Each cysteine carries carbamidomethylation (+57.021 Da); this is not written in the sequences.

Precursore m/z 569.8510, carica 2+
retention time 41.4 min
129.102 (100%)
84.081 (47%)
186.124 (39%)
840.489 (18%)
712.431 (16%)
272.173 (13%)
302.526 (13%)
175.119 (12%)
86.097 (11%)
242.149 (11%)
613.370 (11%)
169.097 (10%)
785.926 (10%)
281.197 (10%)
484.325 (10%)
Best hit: GKLQVEVLPR, 99%
Elemental formula: C51H91N15O14; Theoretical neutral mass: 1137.6870 Da; Matched intensity: 63%; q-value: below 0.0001; Residues whose order the peaks leave open: G1-K2, V7-L8
Assignments: 84.081 [immonium K-NH3]; 86.097 [immonium L/I]; 169.097 [b(2)-NH3]; 175.119 [y(1)]; 186.124 [b(2)]; 242.149 [int. LQ]; 272.173 [y(2)]; 281.197 [b(3)-H2O]; 484.325 [y(4)]; 613.370 [y(5)]; 712.431 [y(6)]; 840.489 [y(7)]

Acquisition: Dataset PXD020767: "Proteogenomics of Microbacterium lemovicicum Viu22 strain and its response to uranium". Source organism: Microbacterium sp. LEw-1055. The sample: strain: Viu22. Enzymatic digestion was performed using trypsin. The peptides were measured on Q Exactive HF.